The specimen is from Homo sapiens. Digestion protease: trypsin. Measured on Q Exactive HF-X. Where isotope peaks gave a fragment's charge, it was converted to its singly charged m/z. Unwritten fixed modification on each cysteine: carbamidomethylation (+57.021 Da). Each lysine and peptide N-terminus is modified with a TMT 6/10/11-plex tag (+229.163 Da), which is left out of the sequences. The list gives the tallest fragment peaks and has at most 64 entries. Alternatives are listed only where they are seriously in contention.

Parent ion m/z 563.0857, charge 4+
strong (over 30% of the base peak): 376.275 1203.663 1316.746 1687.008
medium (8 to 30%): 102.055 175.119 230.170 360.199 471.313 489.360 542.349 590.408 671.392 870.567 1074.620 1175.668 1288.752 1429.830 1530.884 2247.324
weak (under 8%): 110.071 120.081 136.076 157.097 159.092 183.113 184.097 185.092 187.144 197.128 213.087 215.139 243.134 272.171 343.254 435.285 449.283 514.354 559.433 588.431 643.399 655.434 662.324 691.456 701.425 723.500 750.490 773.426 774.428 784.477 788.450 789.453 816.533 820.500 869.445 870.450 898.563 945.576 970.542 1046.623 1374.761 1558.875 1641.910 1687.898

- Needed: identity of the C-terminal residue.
  The residue is lysine (K).

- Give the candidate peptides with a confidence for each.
    QKTEEELLETTLK, secure

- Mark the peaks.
  imm E (102.055), int TL-CO (187.144), int TL-H2O (197.128), int TL (215.139), intact tag (230.170), int EL (243.134), y1 (376.275), y2 (489.360), y3 (590.408), y4 (691.456), b3 (816.533), y5 (820.500), b4 (945.576), a5 (1046.623), b5 (1074.620), a6 (1175.668), b6 (1203.663), a7 (1288.752), b7 (1316.746), b8 (1429.830), a9 (1530.884), b9 (1558.875), b10-H2O (1641.910)

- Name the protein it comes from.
  Liver carboxylesterase 1 (CES1, P23141), residues 288 to 300.

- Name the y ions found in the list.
  y1, y2, y3, y4 and y5.

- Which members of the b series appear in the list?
  b3, b4, b5, b6, b7, b8 and b9.